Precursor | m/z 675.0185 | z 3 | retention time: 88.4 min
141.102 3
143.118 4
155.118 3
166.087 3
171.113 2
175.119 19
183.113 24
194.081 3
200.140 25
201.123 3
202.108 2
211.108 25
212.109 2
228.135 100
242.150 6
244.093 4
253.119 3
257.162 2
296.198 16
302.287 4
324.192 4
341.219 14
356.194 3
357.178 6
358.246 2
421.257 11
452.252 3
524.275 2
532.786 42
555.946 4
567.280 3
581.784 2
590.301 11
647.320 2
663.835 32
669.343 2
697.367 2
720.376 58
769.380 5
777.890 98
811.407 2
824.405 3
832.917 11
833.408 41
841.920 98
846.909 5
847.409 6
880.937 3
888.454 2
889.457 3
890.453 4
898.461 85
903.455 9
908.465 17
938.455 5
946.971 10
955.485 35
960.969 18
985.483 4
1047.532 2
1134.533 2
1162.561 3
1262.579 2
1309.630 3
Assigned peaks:
m/z 175.119: y1
m/z 421.257: y3
m/z 697.367: y5
m/z 811.407: y6
m/z 908.465: y7
m/z 532.786: y8²⁺
m/z 590.301: y9²⁺
m/z 720.376: y11²⁺
m/z 777.890: y12²⁺
m/z 841.920: y13²⁺
m/z 898.461: y14²⁺
m/z 955.485: y15²⁺
m/z 228.135: b2
m/z 341.219: b3
m/z 257.162: y2-NH3
m/z 890.453: y7-H2O
m/z 1047.532: y8-NH3
m/z 524.275: y8-NH3²⁺
m/z 1162.561: y9-NH3
m/z 581.784: y9-NH3²⁺
m/z 769.380: y12-NH3²⁺
m/z 832.917: y13-H2O²⁺
m/z 833.408: y13-NH3²⁺
m/z 889.457: y14-H2O²⁺
m/z 946.971: y15-NH3²⁺
m/z 211.108: b2-NH3
m/z 324.192: b3-NH3
m/z 452.252: b4-NH3
m/z 567.280: b5-NH3
m/z 200.140: a2
m/z 669.343: p-NH3³⁺
m/z 242.150: internal IQ
m/z 244.093: internal QD
m/z 356.194: internal NIQ
m/z 357.178: internal IQD
m/z 212.109: b2-NH3 iso1
Hits:
#1 LNIQDLFDRPNFEFVR (high)
Mods: none
Formula: C93H139N25O26
Calculated mass: 2022.0323 Da
Intensity explained: 82%
Bonds covered: 12 of 15
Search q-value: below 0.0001
Species: Ectocarpus siliculosus
Observed mass: 2022.034 Da

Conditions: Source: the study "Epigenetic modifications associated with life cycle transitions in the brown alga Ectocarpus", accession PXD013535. The origin of the sample is Ectocarpus siliculosus. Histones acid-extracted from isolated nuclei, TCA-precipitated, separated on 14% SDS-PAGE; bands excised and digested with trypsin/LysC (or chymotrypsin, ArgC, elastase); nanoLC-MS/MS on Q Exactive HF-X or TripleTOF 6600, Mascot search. The sample: strain: Ec32; material: histones from isolated nuclei; extract: acid-extracted histones, SDS-PAGE gel band, protease digest. Digestion protease: trypsin. Run on Q Exactive HF-X, fragmented with HCD.